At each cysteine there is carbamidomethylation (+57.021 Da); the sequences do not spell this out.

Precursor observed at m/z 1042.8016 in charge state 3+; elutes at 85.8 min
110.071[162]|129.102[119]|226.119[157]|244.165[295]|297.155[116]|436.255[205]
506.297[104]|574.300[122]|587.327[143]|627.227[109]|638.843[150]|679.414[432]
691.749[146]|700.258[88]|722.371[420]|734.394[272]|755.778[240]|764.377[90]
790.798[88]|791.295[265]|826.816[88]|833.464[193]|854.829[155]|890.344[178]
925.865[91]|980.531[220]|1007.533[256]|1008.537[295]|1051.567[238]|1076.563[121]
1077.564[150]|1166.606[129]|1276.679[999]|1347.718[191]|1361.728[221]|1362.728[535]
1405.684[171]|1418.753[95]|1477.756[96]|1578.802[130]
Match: TPHGTSEEGHCEEEQAAPQAFVFGQNLR (prob. 0.90)
PTMs: only the fixed ones
Precursor error: -2.2 ppm
Backbone bonds with an ion: 9 of 27
What each peak is:
110.071[162] "imm H"|129.102[119] "none"|226.119[157] "none"|244.165[295] "none"|297.155[116] "internal APQ"|436.255[205] "none"
506.297[104] "none"|574.300[122] "none"|587.327[143] "y5"|627.227[109] "none"|638.843[150] "y11++"|679.414[432] "none"
691.749[146] "none"|700.258[88] "none"|722.371[420] "none"|734.394[272] "y6"|755.778[240] "none"|764.377[90] "none"
790.798[88] "b14++"|791.295[265] "none"|826.816[88] "none"|833.464[193] "y7"|854.829[155] "b15++"|890.344[178] "b16++"
925.865[91] "b17++"|980.531[220] "y8"|1007.533[256] "none"|1008.537[295] "none"|1051.567[238] "y9"|1076.563[121] "none"
1077.564[150] "none"|1166.606[129] "none"|1276.679[999] "y11"|1347.718[191] "y12"|1361.728[221] "none"|1362.728[535] "none"
1405.684[171] "none"|1418.753[95] "y13"|1477.756[96] "none"|1578.802[130] "none"
Further peaks fit a co-eluting peptide: KTYITDPVSAPCAPPLQPK, charge 2, m/z 1042.05; its peaks: y2 244.165, b4 506.297, y6 679.414, b6 722.371, y9 1007.533, b10 1076.563, y13 1361.728

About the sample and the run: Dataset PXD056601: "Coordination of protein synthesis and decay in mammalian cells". Derived from Mus musculus. The digestion used trypsin. Spectra were acquired by HCD fragmentation; the instrument was Orbitrap Exploris 480.